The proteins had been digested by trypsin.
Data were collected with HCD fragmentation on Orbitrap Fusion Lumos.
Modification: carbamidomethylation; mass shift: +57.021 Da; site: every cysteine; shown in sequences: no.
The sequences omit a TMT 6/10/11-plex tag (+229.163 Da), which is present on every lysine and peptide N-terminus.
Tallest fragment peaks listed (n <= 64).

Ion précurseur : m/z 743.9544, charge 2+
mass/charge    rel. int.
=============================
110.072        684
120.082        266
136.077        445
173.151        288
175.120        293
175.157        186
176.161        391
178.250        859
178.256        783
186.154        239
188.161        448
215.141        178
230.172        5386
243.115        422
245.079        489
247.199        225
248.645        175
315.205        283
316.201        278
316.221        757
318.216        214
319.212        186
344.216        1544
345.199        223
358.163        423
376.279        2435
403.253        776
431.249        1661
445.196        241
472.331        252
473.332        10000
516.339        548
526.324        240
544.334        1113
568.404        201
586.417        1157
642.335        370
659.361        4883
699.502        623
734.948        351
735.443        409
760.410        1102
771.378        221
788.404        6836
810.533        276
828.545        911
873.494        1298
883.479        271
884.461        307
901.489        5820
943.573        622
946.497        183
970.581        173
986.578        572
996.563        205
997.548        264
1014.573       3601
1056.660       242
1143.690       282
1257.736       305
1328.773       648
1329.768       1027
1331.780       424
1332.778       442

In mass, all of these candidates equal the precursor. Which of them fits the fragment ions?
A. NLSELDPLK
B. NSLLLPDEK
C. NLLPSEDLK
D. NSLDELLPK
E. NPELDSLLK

D; NSLDELLPK. Ion matches (b and y): 7 for A, 7 for B, 3 for C, 15 for D and 3 for E.

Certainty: firm, 99%
Labelled peaks:
m/z 376.28: y1+
m/z 473.33: y2+
m/z 586.42: y3+
m/z 699.50: y4+
m/z 828.55: y5+
m/z 943.57: y6+
m/z 1056.66: y7+
m/z 1143.69: y8+
m/z 344.22: b1+
m/z 431.25: b2+
m/z 544.33: b3+
m/z 659.36: b4+
m/z 788.40: b5+
m/z 901.49: b6+
m/z 1014.57: b7+
m/z 568.40: y3-H2O+
m/z 810.53: y5-H2O+
m/z 526.32: b3-H2O+
m/z 642.34: b4-NH3+
m/z 771.38: b5-NH3+
m/z 883.48: b6-H2O+
m/z 884.46: b6-NH3+
m/z 996.56: b7-H2O+
m/z 997.55: b7-NH3+
m/z 316.22: a1+
m/z 403.25: a2+
m/z 516.34: a3+
m/z 760.41: a5+
m/z 873.49: a6+
m/z 986.58: a7+
m/z 734.95: prec-H2O++
m/z 735.44: prec-NH3++
m/z 245.08: int DE
m/z 358.16: int LDE
m/z 445.20: int SLDE
m/z 230.17: intact tag